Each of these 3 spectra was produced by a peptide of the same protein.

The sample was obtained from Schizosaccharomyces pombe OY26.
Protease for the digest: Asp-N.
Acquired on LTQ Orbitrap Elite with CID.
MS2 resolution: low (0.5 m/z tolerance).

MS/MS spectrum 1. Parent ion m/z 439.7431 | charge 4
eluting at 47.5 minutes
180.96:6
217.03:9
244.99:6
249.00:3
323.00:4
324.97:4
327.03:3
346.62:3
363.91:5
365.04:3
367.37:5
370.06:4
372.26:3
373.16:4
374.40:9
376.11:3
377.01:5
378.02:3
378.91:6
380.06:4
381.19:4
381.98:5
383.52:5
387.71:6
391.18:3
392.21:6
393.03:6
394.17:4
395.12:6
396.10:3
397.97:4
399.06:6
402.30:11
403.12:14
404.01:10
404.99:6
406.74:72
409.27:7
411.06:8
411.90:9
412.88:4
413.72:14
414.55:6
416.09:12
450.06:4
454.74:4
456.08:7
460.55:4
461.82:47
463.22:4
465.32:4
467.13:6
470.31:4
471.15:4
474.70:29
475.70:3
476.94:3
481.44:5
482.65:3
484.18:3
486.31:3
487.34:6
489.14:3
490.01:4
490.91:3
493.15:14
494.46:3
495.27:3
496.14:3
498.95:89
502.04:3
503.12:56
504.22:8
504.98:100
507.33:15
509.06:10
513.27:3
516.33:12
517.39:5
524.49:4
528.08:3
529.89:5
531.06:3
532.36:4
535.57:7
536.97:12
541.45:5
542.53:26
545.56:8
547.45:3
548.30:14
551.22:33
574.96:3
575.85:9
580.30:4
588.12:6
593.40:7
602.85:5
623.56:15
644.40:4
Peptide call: DEEHAFRKVKLRVE
Conf.: 99%
Also possible: none in contention
Matched peaks:
* 217.03 = a2
* 403.12 = y3
* 416.09 = y10+++
* 461.82 = y11+++
* 493.15 = b4-H2O
* 504.98 = y12+++
* 507.33 = b8++
* 516.33 = y4
* 517.39 = y4 isotope
* 623.56 = y10++
* 644.40 = y5

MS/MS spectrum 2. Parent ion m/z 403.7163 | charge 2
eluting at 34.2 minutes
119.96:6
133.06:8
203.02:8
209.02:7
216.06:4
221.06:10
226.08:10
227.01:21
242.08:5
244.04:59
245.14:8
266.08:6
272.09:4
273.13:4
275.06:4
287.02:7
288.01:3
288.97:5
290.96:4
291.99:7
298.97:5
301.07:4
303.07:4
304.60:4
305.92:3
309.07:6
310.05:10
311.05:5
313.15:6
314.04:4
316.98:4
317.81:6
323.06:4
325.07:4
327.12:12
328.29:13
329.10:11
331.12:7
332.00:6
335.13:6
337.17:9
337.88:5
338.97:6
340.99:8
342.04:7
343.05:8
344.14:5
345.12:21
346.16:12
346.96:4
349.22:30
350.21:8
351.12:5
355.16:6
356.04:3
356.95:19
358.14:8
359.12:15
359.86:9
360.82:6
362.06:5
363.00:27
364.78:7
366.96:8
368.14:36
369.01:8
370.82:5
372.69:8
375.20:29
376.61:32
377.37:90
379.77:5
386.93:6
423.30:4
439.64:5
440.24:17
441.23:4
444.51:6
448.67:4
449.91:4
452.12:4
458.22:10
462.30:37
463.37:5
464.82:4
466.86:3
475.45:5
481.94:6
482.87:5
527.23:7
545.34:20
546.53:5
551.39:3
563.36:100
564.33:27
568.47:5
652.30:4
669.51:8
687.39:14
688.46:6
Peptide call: DQTIKTT
Conf.: 99%
Also possible: none in contention
Matched peaks:
* 216.06 = a2
* 221.06 = y2
* 226.08 = b2-H2O
* 227.01 = b2-NH3
* 244.04 = b2
* 327.12 = b3-H2O
* 345.12 = b3
* 349.22 = y3
* 350.21 = y3 isotope
* 440.24 = b4-H2O
* 458.22 = b4
* 462.30 = y4
* 463.37 = y4 isotope
* 545.34 = y5-H2O
* 546.53 = y5-H2O isotope
* 563.36 = y5
* 564.33 = y5 isotope
* 687.39 = b6
* 688.46 = b6 isotope

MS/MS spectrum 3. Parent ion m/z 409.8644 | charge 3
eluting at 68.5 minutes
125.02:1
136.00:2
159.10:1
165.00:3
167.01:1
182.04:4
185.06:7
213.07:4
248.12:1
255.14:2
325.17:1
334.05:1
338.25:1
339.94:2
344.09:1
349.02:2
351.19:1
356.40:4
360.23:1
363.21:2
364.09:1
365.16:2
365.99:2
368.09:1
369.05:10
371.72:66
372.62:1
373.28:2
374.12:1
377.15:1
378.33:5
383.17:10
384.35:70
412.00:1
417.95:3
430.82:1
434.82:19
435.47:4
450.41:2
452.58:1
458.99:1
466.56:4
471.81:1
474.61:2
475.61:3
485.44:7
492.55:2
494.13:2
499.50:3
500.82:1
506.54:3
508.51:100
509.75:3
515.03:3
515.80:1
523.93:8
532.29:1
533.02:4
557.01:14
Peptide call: DPFSRKEWY
Conf.: 99%
Also possible: none in contention
Matched peaks:
* 136.00 = imm Y
* 182.04 = y1
* 185.06 = a2
* 213.07 = b2
* 371.72 = y8+++
* 434.82 = y6++
* 508.51 = y7++
* 523.93 = b8++
* 557.01 = y8++

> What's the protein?
Small ribosomal subunit protein eS1B (rps102, O94438).

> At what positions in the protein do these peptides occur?
DPFSRKEWY (22-30), DEEHAFRKVKLRVE (76-89), DQTIKTT (124-130).

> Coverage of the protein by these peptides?
The sequence coverage is 30 of 252 residues, equal to 12%.